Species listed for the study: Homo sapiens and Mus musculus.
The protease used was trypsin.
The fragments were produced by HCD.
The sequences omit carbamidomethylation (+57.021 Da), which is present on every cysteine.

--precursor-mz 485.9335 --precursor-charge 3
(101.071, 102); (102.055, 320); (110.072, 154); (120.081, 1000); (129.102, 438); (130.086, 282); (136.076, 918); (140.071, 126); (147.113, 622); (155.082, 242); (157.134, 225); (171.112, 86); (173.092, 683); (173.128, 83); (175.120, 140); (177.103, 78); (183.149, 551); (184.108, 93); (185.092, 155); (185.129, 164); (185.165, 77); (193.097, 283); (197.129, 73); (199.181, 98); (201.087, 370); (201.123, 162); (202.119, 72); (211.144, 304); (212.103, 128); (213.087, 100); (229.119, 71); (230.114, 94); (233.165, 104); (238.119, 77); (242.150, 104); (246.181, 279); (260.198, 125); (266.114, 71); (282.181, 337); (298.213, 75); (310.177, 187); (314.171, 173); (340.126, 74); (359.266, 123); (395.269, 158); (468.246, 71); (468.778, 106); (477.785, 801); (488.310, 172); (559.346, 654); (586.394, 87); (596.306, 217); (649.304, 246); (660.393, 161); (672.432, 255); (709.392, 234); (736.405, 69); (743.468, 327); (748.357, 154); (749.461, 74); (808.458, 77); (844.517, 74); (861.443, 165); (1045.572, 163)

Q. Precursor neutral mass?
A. The neutral mass is 1454.779 Da, from (m/z − 1.00728) × 3.

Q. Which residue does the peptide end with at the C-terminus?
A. K, that is, lysine.

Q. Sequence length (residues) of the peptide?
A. A total of 13 residues.

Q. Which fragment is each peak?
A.
| m/z | ion |
|---|---|
| 147.11 | y1 +K |
| 310.18 | y2 +Y |
| 649.30 | y5 +SHD |
| 748.36 | y6 +V |
| 861.44 | y7 +I |
| 1045.57 | y9 +AL |
| 201.09 | b2 +AE |
| 129.10 | y1-H2O |
| 130.09 | y1-NH3 |
| 173.09 | a2 |
| 282.18 | int PLA |
| 298.21 | int LAL |
| 340.13 | int SHD |
| 395.27 | int PLAL |
| 102.06 | imm(E) |
| 110.07 | imm(H) |
| 136.08 | imm(Y) |

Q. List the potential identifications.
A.
* AEPLALIVSHDYK	99%

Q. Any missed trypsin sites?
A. Count: 0.

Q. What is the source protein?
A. Apolipoprotein B-100 (Apob, E9Q414, Mus musculus), residues 1936 to 1948.

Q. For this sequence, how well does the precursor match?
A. The m/z should be 485.9329 in theory, so the error is +1.2 ppm.